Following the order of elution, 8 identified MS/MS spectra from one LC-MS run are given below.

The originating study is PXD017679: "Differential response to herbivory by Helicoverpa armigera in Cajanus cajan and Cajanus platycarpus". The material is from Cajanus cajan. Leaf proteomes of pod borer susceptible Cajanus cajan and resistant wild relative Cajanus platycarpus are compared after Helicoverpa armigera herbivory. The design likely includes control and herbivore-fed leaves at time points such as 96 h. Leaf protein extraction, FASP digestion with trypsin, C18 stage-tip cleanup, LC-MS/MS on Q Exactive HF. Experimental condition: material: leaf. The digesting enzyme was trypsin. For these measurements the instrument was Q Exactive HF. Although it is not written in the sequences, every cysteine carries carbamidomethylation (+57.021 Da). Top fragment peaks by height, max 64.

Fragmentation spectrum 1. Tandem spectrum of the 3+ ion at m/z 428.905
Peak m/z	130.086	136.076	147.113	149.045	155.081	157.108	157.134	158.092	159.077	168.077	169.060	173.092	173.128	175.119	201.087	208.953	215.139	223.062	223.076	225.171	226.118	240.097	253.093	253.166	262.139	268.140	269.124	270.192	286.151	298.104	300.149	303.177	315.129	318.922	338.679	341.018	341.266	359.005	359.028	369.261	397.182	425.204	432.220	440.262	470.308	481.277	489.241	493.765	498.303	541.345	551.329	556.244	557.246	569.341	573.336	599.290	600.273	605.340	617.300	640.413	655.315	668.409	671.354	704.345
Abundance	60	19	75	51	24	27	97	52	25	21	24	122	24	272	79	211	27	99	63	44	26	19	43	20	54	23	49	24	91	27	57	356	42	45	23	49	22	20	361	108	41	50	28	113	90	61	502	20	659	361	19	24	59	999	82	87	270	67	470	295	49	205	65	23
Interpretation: RIVEAVQGEQR (0.99)
Modified residues: none
Chemical formula: C53H93N19O18
Explained intensity: 71%
Species: Cajanus cajan
Measured neutral mass: 1283.693 Da
What each peak is: 157.11 [y1-H2O]; 158.09 [y1-NH3]; 173.09 [int EA-CO]; 175.12 [y1]; 201.09 [int EA]; 253.17 [b2-NH3]; 270.19 [b2]; 286.15 [y2-NH3]; 300.15 [y5-H2O++]; 303.18 [y2]; 315.13 [int QGE]; 341.27 [a3]; 369.26 [b3]; 432.22 [y3]; 470.31 [a4]; 481.28 [b4-NH3]; 489.24 [y4]; 498.30 [b4]; 541.35 [a5]; 551.33 [b5-H2O]; 569.34 [b5]; 599.29 [y5-H2O]; 600.27 [y5-NH3]; 617.30 [y5]; 640.41 [a6]; 668.41 [b6]

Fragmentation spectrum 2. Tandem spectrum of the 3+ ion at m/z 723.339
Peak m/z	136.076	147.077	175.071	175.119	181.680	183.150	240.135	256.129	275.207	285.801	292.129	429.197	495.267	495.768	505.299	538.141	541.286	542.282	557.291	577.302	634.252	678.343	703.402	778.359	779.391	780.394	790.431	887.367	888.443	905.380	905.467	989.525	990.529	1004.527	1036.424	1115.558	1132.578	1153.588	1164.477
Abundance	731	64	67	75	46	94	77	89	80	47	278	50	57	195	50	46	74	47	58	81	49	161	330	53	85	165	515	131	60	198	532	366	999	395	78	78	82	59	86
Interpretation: SSVEKDGDSMQVDSPTTEKK (0.90)
Modified residues: none
Chemical formula: C87H146N24O38S
Explained intensity: 44%
Species: Cajanus cajan
Measured neutral mass: 2166.995 Da
What each peak is: 147.08 [a2]; 175.07 [b2]; 256.13 [b3-H2O]; 275.21 [y2]; 429.20 [int PTTE]; 505.30 [y4]; 557.29 [int PTTEK]; 703.40 [y6]; 790.43 [y7]; 887.37 [b9-H2O]; 888.44 [y8-NH3]; 905.38 [b9]; 905.47 [y8]; 1004.53 [y9]; 1036.42 [b10]; 1115.56 [y10-NH3]; 1132.58 [y10]; 1164.48 [b11]

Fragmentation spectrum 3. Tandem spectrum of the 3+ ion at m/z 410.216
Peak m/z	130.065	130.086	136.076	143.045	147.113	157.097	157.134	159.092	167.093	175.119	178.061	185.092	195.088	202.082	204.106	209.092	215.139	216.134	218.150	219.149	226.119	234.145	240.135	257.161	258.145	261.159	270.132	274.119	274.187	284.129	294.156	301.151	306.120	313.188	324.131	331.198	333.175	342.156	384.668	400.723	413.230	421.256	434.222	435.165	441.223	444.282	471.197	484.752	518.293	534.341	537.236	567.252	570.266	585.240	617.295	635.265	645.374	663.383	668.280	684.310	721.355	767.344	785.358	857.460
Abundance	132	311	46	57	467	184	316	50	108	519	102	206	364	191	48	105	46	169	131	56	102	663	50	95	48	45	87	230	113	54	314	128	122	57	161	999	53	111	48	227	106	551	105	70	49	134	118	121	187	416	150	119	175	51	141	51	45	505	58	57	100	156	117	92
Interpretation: VGHFENTLPSK (0.99)
Modified residues: none
Chemical formula: C55H85N15O17
Explained intensity: 39%
Species: Cajanus cajan
Measured neutral mass: 1227.626 Da
What each peak is: 130.09 [y1-NH3]; 147.11 [y1]; 157.10 [b2]; 216.13 [y2-H2O]; 234.15 [y2]; 294.16 [b3]; 313.19 [y3-H2O]; 331.20 [y3]; 342.16 [int GHF]; 384.67 [b7-NH3++]; 413.23 [a4]; 441.22 [b4]; 444.28 [y4]; 471.20 [int GHFE]; 570.27 [b5]; 684.31 [b6]; 767.34 [b7-H2O]; 785.36 [b7]
Apparently also in the isolation window: DKEGHELFVR, 3+, precursor 410.55. Ions: 175.12 [y1]; 274.19 [y2]; 421.26 [y3]; 534.34 [y4]; 567.25 [b5]; 663.38 [y5]; 857.46 [y7]

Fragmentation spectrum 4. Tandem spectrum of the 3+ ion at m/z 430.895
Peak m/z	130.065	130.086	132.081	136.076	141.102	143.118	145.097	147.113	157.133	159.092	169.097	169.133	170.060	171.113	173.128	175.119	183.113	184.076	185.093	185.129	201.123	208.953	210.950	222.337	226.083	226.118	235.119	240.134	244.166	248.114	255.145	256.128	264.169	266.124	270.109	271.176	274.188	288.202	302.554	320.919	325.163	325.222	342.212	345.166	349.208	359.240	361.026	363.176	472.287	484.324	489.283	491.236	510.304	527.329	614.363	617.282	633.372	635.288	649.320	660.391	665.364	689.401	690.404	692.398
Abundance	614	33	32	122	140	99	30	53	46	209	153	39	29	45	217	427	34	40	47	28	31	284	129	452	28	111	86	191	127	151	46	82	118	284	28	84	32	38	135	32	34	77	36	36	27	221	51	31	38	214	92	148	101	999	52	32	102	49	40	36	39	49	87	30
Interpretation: GAHPQWSPAAIR (0.99)
Modified residues: none
Chemical formula: C58H87N19O15
Explained intensity: 43%
Species: Cajanus cajan
Measured neutral mass: 1289.663 Da
What each peak is: 159.09 [immonium W]; 175.12 [y1]; 240.13 [int PAA]; 248.11 [b3-H2O]; 256.13 [int SPA]; 264.17 [y5++]; 266.12 [b3]; 271.18 [y2-NH3]; 288.20 [y2]; 342.21 [y3-NH3]; 345.17 [b4-H2O]; 359.24 [y3]; 363.18 [b4]; 491.24 [b5]; 510.30 [y5-NH3]; 527.33 [y5]; 614.36 [y6]

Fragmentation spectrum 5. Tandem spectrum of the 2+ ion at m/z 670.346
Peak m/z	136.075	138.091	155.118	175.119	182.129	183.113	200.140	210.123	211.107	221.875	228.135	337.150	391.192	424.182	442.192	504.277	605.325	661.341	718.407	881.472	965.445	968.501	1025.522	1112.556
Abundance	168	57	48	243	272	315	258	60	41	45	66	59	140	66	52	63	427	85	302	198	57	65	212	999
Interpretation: QVSGSYITLSER (0.99)
Modified residues: none
Chemical formula: C57H94N16O21
Explained intensity: 79%
Species: Cajanus cajan
Measured neutral mass: 1338.677 Da
What each peak is: 136.08 [immonium Y]; 175.12 [y1]; 200.14 [a2]; 210.12 [b2-H2O]; 211.11 [b2-NH3]; 228.14 [b2]; 391.19 [y3]; 442.19 [b5-NH3]; 504.28 [y4]; 605.33 [y5]; 661.34 [parent-H2O++]; 718.41 [y6]; 881.47 [y7]; 968.50 [y8]; 1025.52 [y9]; 1112.56 [y10]

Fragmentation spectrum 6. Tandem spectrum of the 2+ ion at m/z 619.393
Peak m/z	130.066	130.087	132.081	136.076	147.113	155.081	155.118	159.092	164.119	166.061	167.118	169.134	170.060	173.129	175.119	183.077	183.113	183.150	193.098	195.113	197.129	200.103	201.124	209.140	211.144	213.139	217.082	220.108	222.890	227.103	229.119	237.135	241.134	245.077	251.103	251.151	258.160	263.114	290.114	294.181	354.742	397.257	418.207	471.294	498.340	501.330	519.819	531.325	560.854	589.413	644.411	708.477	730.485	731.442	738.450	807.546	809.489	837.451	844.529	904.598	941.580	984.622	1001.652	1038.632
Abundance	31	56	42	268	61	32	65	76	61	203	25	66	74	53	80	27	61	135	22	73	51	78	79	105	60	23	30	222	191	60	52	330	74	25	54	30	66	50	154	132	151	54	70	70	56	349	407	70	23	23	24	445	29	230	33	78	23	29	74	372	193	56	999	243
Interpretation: VHPPVPLLLPR (0.99)
Modified residues: none
Chemical formula: C60H100N16O12
Explained intensity: 48%
Species: Cajanus cajan
Measured neutral mass: 1236.771 Da
What each peak is: 167.12 [int PP-CO]; 169.13 [int PV-CO]; 175.12 [y1]; 183.15 [int PL-CO]; 195.11 [int PP]; 197.13 [int PV]; 209.14 [a2]; 211.14 [int PL]; 237.14 [b2]; 294.18 [int PPV]; 354.74 [y6++]; 498.34 [y4]; 501.33 [y9++]; 708.48 [y6]; 807.55 [y7]; 904.60 [y8]; 984.62 [y9-NH3]; 1001.65 [y9]

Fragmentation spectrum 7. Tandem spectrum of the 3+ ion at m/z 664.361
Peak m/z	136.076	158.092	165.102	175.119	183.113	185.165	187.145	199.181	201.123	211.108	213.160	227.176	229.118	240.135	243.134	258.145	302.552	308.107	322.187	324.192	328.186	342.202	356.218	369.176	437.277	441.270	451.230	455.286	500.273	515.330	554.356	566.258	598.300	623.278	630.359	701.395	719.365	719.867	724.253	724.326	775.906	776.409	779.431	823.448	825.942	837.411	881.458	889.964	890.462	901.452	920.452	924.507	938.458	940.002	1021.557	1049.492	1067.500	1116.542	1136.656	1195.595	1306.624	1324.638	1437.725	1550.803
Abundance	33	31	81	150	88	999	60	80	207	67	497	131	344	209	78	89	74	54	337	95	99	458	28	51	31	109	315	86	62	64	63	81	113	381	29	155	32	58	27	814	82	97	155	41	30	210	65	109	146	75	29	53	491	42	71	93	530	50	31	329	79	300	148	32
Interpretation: IVEVLLEKETITGDEFR (0.99)
Modified residues: none
Chemical formula: C89H147N21O30
Explained intensity: 86%
Species: Cajanus cajan
Measured neutral mass: 1990.061 Da
What each peak is: 158.09 [y1-NH3]; 175.12 [y1]; 185.17 [a2]; 199.18 [int LL-CO]; 201.12 [int VE-CO]; 211.11 [int VE-H2O]; 213.16 [b2]; 227.18 [int LL]; 229.12 [int VE]; 240.14 [int EK-H2O]; 243.13 [int LE]; 258.15 [int EK]; 322.19 [y2]; 324.19 [b3-H2O]; 328.19 [int VEV]; 342.20 [b3]; 356.22 [int LLE]; 441.27 [b4]; 451.23 [y3]; 455.29 [int EVLL]; 500.27 [int LEKE]; 554.36 [b5]; 566.26 [y4]; 598.30 [y10++]; 623.28 [y5]; 719.37 [y12++]; 724.33 [y6]; 775.91 [y13++]; 776.41 [y13++ isotope]; 837.41 [y7]; 889.96 [y15++]; 890.46 [y15++ isotope]; 920.45 [y8-H2O]; 938.46 [y8]; 1049.49 [y9-H2O]; 1067.50 [y9]; 1136.66 [b10-H2O]; 1195.60 [y10]; 1306.62 [y11-H2O]; 1324.64 [y11]; 1437.73 [y12]; 1550.80 [y13]

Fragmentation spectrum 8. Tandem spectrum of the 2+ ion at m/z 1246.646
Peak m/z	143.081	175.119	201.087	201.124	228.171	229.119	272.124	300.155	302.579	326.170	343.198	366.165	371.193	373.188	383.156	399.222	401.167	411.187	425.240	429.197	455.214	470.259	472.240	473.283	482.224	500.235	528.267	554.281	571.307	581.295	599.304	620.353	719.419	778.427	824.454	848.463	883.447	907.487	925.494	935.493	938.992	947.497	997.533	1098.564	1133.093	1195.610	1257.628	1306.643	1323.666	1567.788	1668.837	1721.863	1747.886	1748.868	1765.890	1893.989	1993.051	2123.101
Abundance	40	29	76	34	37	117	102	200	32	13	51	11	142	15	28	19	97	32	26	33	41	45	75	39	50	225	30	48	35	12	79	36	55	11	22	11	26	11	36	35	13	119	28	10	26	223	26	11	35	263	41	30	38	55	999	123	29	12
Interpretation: VEAAEVKPTPFQPYSEVFGLQR (0.99)
Modified residues: none
Chemical formula: C115H174N28O34
Explained intensity: 88%
Species: Cajanus cajan
Measured neutral mass: 2491.277 Da
What each peak is: 143.08 [int AA]; 175.12 [y1]; 201.09 [int EA]; 201.12 [a2]; 228.17 [int VK]; 229.12 [b2]; 272.12 [int EAA]; 300.16 [b3]; 343.20 [a4]; 371.19 [b4]; 373.19 [int PFQ]; 401.17 [int EAAE]; 472.24 [a5]; 473.28 [y4]; 482.22 [b5-H2O]; 500.24 [b5]; 571.31 [a6]; 581.30 [b6-H2O]; 599.30 [b6]; 620.35 [y5]; 719.42 [y6]; 824.45 [b8]; 848.46 [y7]; 883.45 [y15++]; 907.49 [b9-H2O]; 925.49 [b9]; 935.49 [y8]; 938.99 [y16-NH3++]; 947.50 [y16++]; 1098.56 [y9]; 1195.61 [y10]; 1306.64 [y11-NH3]; 1323.67 [y11]; 1567.79 [y13]; 1668.84 [y14]; 1747.89 [y15-H2O]; 1748.87 [y15-NH3]; 1765.89 [y15]; 1893.99 [y16]; 1993.05 [y17]